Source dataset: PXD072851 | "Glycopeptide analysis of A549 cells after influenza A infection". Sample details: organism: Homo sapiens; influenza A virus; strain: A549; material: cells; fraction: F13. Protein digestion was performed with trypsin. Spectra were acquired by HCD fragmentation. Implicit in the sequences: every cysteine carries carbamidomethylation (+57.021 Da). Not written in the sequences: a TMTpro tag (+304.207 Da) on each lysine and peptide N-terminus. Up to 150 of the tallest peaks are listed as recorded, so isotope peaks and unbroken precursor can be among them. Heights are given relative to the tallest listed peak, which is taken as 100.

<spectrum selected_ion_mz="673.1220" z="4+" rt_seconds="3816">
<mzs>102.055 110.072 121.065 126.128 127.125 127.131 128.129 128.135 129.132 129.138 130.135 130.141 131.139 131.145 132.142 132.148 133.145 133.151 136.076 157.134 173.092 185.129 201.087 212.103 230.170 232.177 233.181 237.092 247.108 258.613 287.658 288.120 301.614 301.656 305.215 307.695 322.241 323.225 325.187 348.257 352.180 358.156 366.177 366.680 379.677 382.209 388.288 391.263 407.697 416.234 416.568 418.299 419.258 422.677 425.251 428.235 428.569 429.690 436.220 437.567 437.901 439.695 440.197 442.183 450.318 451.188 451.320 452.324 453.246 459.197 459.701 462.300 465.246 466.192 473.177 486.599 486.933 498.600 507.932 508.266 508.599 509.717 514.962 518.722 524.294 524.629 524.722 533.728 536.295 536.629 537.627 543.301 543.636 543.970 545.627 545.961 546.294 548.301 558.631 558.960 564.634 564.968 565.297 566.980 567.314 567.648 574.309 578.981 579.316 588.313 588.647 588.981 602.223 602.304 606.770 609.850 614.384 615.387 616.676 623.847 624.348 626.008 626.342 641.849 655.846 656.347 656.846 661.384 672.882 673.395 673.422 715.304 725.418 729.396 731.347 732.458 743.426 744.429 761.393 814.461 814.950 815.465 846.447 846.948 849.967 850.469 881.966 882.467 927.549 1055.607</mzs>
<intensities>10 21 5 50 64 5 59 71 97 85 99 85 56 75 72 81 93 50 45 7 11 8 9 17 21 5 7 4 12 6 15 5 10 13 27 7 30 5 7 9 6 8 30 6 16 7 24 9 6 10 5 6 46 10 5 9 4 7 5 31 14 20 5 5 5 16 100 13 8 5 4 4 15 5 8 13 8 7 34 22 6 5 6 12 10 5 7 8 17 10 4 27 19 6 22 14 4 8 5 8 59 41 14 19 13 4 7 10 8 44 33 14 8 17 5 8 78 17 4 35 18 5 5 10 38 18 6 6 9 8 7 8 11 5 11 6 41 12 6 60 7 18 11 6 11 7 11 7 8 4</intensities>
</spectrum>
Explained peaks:
- 451.320: y1
- 614.384: y2
- 307.695: y2^2
- 743.426: y3
- 814.461: y4
- 927.549: y5
- 1055.607: y7
- 465.246: b1
- 602.304: b2
- 301.656: b2^2
- 731.347: b3
- 366.177: b3^2
- 439.695: b4^2
- 655.846: b5^2
- 437.567: b5^3
- 761.393: b7^2
- 507.932: b7^3
- 545.627: b8^3
- 846.447: b9^2
- 564.634: b9^3
- 881.966: b10^2
- 588.313: b10^3
- 626.008: b11^3
- 725.418: y3-18
- 574.309: a2
- 157.134: int. AI-28
- 173.092: int. AE-28
- 185.129: int. AI
- 201.087: int. AE
- 212.103: int. PN
- 325.187: int. PNL
- 382.209: int. PNLG
- 453.246: int. PNLGA
- 102.055: Imm-E
- 110.072: Imm-H
- 136.076: Imm-Y
- 305.215: intact tag
- 126.128: reporter
- 127.125: reporter
- 127.131: reporter
- 128.129: reporter
- 128.135: reporter
- 129.132: reporter
- 129.138: reporter
- 130.135: reporter
- 130.141: reporter
- 131.139: reporter
- 131.145: reporter
- 132.142: reporter
- 132.148: reporter
- 133.145: reporter
- 133.151: reporter
- 366.680: b3^2 iso1
- 437.901: b5^3 iso1
- 440.197: b4^2 iso1
- 452.324: y1 iso1
- 508.266: b7^3 iso1
- 508.599: b7^3 iso2
- 545.961: b8^3 iso1
- 546.294: b8^3 iso2
- 564.968: b9^3 iso1
- 588.647: b10^3 iso1
- 588.981: b10^3 iso2
- 615.387: y2 iso1
- 626.342: b11^3 iso1
- 656.347: b5^2 iso1
- 656.846: b5^2 iso2
- 744.429: y3 iso1
- 815.465: y4 iso1
- 846.948: b9^2 iso1
- 882.467: b10^2 iso1
Shortlist: {"CHEM[Oxidation]KPNLGAIAEYK": "99%"}
PTMs: oxidation on M4
Chemical formula: C100[13C]21H196N24[15N]6O33S2
Calculated monoisotopic mass: 2688.4549 Da
Precursor error: +1.5 ppm
Explained intensity: 74%
Cleavages seen: 13 of 14
Source protein: Structural maintenance of chromosomes protein 4 (SMC4, Q9NTJ3)
Protein positions: 1083-1097
Taxon: Homo sapiens
Precursor neutral mass: 2688.459 Da
Residues whose order the peaks leave open: P6-N7